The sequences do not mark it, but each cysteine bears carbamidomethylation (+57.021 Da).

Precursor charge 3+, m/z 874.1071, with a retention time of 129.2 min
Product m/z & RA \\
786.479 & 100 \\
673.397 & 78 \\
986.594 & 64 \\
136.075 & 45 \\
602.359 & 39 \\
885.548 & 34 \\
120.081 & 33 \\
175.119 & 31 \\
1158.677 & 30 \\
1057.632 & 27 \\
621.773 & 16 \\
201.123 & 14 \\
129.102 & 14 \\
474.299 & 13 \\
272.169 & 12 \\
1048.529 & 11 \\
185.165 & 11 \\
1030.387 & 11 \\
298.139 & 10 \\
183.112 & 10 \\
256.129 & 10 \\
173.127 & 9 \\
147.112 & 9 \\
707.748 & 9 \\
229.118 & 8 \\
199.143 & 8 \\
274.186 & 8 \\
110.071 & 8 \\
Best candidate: EVSSQTNDVAGDGTTTATVLAQSIVR
Probability correct: 90%
PTMs: none; Formula: C107H182N32O44; Precursor mass error: +0.3 ppm; Intensity explained: 68%; Bond coverage: 11 of 25; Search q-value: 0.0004; Observed mass: 2619.299 Da; Order not fixed by the main ion series: E1-V2, S3-T15, S23-I24
Explained peaks: 175.119 = y1 | 201.123 = a2 | 229.118 = b2 | 274.186 = y2 | 298.139 = b3-H2O | 474.299 = y4 | 602.359 = y5 | 673.397 = y6 | 786.479 = y7 | 885.548 = y8 | 986.594 = y9 | 1057.632 = y10 | 1158.677 = y11

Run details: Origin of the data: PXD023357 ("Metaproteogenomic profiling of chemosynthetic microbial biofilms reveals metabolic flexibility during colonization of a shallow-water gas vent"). Experimental condition: organism: microbial mat metagenome (Epsilon- and Gammaproteobacteria); material: filamentous microbial biofilm; setting: shallow-water marine gas vent, about 3 m depth; extract: total protein, Laemmli buffer and urea, in-gel trypsin digest; method: label-free nanoLC-MS/MS, C18, Q Exactive HF, data-dependent acquisition. The proteins underwent trypsin digestion.